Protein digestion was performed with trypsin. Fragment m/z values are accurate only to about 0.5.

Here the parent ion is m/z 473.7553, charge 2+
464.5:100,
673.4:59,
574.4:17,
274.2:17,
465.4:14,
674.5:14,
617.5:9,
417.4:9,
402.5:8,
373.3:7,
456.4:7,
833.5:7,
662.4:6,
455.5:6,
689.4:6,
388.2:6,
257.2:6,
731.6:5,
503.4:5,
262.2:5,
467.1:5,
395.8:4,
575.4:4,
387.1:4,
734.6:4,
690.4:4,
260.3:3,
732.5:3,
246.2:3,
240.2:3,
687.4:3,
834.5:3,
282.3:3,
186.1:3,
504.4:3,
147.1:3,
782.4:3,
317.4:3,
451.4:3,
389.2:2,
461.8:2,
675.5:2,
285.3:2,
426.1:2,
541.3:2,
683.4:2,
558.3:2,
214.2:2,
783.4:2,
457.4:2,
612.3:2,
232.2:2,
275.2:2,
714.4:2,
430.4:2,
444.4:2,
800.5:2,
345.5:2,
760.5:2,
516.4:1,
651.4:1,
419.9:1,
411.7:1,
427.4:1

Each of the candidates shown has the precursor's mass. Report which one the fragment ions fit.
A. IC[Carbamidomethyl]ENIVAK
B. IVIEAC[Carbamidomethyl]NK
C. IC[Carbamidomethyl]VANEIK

The answer is IC[Carbamidomethyl]VANEIK, option C. Matches among the b and y ions: 8 for A, 7 for B and 14 for C.

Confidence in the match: 0.99
Fragment annotation:
* 147.1 = y1
* 260.3 = y2
* 503.4 = y4
* 574.4 = y5
* 673.4 = y6
* 833.5 = y7
* 417.4 = y7^2+
* 274.2 = b2
* 373.3 = b3
* 558.3 = b5
* 687.4 = b6
* 541.3 = b5-NH3
* 782.4 = b7-H2O
* 246.2 = a2
* 464.5 = parent-H2O^2+
* 575.4 = y5 isotope
* 674.5 = y6 isotope
* 834.5 = y7 isotope